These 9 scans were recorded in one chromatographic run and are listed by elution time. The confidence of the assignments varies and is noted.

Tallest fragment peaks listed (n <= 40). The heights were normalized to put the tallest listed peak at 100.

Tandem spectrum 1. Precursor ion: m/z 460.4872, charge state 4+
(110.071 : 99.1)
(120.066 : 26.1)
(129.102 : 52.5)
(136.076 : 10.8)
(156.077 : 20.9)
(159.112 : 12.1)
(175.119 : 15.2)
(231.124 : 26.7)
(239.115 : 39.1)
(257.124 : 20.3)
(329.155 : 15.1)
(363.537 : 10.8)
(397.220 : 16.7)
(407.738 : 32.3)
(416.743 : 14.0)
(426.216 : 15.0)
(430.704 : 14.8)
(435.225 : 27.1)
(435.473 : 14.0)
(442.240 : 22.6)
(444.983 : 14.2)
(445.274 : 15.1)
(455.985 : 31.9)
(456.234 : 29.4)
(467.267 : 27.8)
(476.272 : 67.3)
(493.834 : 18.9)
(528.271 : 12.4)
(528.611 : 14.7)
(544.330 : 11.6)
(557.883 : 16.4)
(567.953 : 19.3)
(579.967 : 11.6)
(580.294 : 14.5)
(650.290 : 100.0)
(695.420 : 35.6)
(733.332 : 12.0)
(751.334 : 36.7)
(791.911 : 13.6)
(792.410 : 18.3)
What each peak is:
120.066,y1 +T
257.124,y2 +H
476.272,y8²⁺
363.537,y9³⁺ +H
397.220,y10³⁺ +T
650.290,b5
751.334,b6 +T
329.155,b8³⁺ +HP
791.911,b13²⁺
528.271,b13³⁺
239.115,y2-H2O
467.267,y8-H2O²⁺
733.332,b6-H2O
455.985,precursor-H2O⁴⁺
456.234,precursor-NH3⁴⁺
695.420,int PERLAK
110.071,imm(H)
136.076,imm(Y)
792.410,b13²⁺+i
Top candidate: SRYQDTHPERLAKHT
Posterior probability: 90%
Intensity explained: 61%

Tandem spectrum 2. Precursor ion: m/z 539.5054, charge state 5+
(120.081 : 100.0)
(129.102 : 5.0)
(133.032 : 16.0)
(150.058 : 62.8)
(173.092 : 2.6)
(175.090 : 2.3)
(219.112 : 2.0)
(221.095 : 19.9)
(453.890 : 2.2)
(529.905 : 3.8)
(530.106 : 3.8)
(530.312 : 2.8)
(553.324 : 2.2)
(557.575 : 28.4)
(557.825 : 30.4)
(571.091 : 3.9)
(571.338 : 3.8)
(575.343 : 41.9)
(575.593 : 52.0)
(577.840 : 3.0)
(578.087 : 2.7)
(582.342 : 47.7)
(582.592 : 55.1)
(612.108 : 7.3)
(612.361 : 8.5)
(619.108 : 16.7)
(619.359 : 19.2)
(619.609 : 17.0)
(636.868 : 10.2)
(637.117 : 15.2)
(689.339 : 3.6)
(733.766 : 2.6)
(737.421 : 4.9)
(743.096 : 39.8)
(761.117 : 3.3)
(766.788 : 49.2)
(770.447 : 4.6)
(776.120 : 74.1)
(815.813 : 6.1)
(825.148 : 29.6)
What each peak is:
150.058,y1 +M
221.095,y2 +A
173.092,b3²⁺ +(+42.01)-SSK
743.096,b19³⁺
776.120,b20³⁺ +V
825.148,b21³⁺ +F
219.112,int FA
120.081,imm(F)
Top candidate: (+42.01)-SSKRTKTKTKKRPQRATSNVFAM
Posterior probability: 60%

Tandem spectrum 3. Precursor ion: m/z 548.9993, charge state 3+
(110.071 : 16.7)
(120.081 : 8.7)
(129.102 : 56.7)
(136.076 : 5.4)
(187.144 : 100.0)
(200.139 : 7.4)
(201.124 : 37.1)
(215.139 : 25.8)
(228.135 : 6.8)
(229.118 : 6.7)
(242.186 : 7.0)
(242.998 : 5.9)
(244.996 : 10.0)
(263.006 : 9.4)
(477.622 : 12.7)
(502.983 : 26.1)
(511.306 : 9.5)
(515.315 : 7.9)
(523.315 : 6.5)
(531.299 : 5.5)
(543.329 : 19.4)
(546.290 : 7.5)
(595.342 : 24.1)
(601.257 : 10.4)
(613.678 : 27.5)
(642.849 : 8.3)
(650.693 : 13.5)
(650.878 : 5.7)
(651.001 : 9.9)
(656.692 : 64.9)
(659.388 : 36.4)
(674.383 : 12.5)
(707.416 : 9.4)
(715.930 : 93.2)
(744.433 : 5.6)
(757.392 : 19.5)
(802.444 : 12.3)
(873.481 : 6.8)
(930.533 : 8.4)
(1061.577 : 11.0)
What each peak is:
546.290,y4
674.383,y5 +K
802.444,y6 +Q
930.533,y7 +K
1061.577,y8 +M
531.299,y8²⁺
595.342,y9²⁺ +K
659.388,y10²⁺ +K
715.930,y11²⁺ +L
477.622,y11³⁺
515.315,y12³⁺ +I
215.139,b2 +TI
650.878,y10-NH3²⁺
707.416,y11-NH3²⁺
187.144,a2
543.329,precursor-NH3³⁺
242.186,int LK
Top candidate: TILKKMKQKEREL
Posterior probability: 99%
Intensity explained: 51%

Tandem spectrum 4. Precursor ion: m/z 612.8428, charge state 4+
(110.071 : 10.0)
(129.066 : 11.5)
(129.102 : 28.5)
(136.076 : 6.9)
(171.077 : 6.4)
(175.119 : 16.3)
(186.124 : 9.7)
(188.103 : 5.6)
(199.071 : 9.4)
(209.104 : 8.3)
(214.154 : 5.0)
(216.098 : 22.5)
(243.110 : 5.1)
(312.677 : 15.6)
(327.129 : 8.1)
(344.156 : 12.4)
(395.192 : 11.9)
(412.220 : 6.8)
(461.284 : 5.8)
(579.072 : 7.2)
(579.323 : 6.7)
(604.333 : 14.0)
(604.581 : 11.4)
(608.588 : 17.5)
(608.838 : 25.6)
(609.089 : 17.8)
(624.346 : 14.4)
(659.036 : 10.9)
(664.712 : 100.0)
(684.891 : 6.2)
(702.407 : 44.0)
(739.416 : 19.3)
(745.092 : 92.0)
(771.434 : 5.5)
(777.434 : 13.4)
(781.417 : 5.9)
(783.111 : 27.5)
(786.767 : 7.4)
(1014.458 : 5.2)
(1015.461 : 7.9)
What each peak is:
175.119,y1 +R
461.284,y4 +GTK
624.346,y5 +Y
312.677,y5²⁺
664.712,y16³⁺
702.407,y17³⁺ +I
745.092,y18³⁺ +Q
783.111,y19³⁺ +N
216.098,b2 +TN
344.156,b3 +Q
199.071,b2-NH3
327.129,b3-NH3
188.103,a2
608.588,precursor-NH3⁴⁺
243.110,int NQ
136.076,imm(Y)
608.838,precursor-NH3⁴⁺+i
609.089,precursor-NH3⁴⁺+2i
Top candidate: TNQIPMLIRRKETKDYGTKR
Posterior probability: 90%
Intensity explained: 67%

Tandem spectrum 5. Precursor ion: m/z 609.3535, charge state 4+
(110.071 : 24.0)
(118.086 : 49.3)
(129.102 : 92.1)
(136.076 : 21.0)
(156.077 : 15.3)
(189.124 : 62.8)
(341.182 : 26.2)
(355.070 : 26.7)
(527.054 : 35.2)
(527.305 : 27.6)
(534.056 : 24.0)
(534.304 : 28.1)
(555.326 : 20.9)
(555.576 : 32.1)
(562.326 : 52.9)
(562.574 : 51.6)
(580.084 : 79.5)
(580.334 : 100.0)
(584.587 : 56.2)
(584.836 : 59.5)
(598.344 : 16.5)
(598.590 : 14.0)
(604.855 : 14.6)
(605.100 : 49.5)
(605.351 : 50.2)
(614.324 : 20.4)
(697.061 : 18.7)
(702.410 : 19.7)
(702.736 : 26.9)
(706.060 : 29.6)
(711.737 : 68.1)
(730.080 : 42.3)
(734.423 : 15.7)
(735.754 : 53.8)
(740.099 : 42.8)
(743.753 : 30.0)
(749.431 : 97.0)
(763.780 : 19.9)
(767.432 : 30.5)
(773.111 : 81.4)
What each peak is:
118.086,y1 +V
189.124,y2 +A
735.754,y20³⁺
711.737,b19³⁺
749.431,b20³⁺ +I
773.111,b21³⁺ +A
604.855,precursor-H2O⁴⁺
605.100,precursor-NH3⁴⁺
110.071,imm(H)
136.076,imm(Y)
605.351,precursor-NH3⁴⁺+i
Top candidate: TKSGRSAHQVARYRPRAPIIAV
Posterior probability: 60%

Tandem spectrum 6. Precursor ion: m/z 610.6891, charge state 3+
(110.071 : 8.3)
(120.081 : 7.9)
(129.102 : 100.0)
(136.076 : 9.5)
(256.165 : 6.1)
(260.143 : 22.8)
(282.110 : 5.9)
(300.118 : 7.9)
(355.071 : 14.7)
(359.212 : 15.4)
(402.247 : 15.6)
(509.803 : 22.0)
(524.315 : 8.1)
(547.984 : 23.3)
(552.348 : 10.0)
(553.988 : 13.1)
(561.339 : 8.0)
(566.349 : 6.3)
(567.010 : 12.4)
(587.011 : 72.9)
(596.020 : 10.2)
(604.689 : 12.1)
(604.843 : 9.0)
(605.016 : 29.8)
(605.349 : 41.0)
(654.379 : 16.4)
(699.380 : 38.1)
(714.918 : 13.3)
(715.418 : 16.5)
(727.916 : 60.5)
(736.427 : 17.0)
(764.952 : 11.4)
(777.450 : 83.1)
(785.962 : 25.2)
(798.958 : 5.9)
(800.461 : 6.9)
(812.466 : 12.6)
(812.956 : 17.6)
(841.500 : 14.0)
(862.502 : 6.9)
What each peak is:
402.247,y4
699.380,y7 +PAE
812.466,y8 +I
736.427,y13²⁺
785.962,y14²⁺ +V
524.315,y14³⁺
567.010,y15³⁺ +K
260.143,b2 +MK
359.212,b3 +V
605.349,b5 +FV
862.502,b7 +TR
509.803,b8²⁺ +R
566.349,b9²⁺ +I
714.918,b12²⁺ +PAE
604.843,y11-NH3²⁺
654.379,y12-NH3²⁺
727.916,y13-NH3²⁺
777.450,y14-NH3²⁺
841.500,y15-NH3²⁺
812.956,b14-NH3²⁺
604.689,precursor-H2O³⁺
605.016,precursor-NH3³⁺
120.081,imm(F)
715.418,b12²⁺+i
Top candidate: MKVFVTRRIPAEGRVA
Posterior probability: 90%
Intensity explained: 62%

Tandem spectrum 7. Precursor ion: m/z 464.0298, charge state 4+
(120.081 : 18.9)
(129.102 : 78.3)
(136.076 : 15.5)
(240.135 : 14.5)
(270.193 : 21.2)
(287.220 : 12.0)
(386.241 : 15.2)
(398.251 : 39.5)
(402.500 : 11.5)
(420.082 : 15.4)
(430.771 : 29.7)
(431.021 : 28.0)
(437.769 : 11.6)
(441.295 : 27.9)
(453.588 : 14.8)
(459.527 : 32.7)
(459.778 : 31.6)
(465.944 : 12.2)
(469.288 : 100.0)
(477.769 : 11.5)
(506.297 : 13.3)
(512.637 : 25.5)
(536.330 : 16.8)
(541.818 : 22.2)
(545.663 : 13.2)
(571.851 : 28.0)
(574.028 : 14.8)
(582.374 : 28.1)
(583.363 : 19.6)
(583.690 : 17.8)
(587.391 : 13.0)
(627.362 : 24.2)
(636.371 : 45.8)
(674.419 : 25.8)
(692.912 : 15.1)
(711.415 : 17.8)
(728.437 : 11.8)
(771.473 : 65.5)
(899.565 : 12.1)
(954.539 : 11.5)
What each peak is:
587.391,y5
674.419,y6 +S
771.473,y7 +P
386.241,y7²⁺
899.565,y8 +K
571.851,y10²⁺ +KD
636.371,y11²⁺ +E
692.912,y12²⁺ +L
728.437,y13²⁺ +A
270.193,b2 +RL
398.251,b3 +Q
469.288,b4 +A
582.374,b5 +L
711.415,b6 +E
954.539,b8 +KD
477.769,b8²⁺
541.818,b9²⁺ +K
512.637,b13³⁺
545.663,b14³⁺ +V
583.363,b15³⁺ +I
627.362,y11-H2O²⁺
441.295,a4
459.527,precursor-H2O⁴⁺
459.778,precursor-NH3⁴⁺
Top candidate: RLQALEKDKPSLRVIS
Posterior probability: 99%
Intensity explained: 67%

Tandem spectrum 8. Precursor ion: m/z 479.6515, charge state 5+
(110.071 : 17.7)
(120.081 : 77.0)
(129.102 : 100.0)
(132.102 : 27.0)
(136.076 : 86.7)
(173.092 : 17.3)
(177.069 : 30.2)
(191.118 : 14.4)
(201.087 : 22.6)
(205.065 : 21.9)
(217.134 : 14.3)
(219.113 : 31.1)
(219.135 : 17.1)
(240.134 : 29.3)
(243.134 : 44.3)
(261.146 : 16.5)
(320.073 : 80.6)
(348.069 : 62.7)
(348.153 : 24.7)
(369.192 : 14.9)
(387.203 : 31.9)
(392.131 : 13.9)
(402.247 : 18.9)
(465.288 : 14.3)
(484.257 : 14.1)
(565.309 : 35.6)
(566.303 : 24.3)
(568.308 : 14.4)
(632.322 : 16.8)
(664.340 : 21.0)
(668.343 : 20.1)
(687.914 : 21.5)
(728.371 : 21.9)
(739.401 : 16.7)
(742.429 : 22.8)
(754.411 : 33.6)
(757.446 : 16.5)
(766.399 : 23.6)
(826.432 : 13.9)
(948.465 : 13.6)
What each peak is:
402.247,y3 +RQV
565.309,y4 +Y
728.371,y5 +Y
948.465,y7 +GY
766.399,y12²⁺
664.340,y16³⁺
240.134,b2-NH3
120.081,b2-H2O²⁺
387.203,b3-NH3
484.257,b4-NH3
136.076,imm(Y)
Top candidate: QKFPFNTPKTKEGYYYRQV
Posterior probability: 90%
Intensity explained: 32%

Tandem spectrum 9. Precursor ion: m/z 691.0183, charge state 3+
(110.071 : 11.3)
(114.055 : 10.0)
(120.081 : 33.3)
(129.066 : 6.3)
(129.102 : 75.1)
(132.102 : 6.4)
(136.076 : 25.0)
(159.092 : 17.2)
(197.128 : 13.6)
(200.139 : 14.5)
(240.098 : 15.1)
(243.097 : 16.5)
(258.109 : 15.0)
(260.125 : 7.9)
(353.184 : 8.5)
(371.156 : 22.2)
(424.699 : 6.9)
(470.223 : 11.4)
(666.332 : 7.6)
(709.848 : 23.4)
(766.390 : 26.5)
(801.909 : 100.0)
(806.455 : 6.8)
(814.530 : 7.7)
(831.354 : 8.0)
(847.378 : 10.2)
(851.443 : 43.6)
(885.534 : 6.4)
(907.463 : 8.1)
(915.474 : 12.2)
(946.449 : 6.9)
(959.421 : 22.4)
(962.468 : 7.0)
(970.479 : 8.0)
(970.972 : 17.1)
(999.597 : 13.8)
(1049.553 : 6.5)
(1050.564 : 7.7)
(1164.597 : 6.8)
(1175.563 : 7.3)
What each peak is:
132.102,y1 +L
806.455,y7
1049.553,y9 +GW
1164.597,y10 +D
200.139,b2 +AK
907.463,b7
970.479,b16²⁺
120.081,imm(F)
136.076,imm(Y)
159.092,imm(W)
970.972,b16²⁺+i
1050.564,y9+i
Top candidate: AKTEKYWDGWFRGLSNL
Posterior probability: 90%
Intensity explained: 23%

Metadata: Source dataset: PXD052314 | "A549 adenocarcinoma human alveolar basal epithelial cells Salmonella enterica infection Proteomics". The study covers Escherichia coli and Homo sapiens. The study asks whether proteasome-derived peptides act as antimicrobial defense peptides and how proteasome composition changes during bacterial infection. A549 lung epithelial cells were infected with Salmonella enterica for 1 or 4 hours in triplicate and analysed by whole-cell shotgun proteomics, peptidomics of proteasome-derived peptides (MAPP) and proteasome pull-down proteomics. Experimental condition: strain: A549; material: cells. The workflow contained no protease digestion step. The measurements used Orbitrap Exploris 480 as the mass spectrometer and HCD for fragmentation.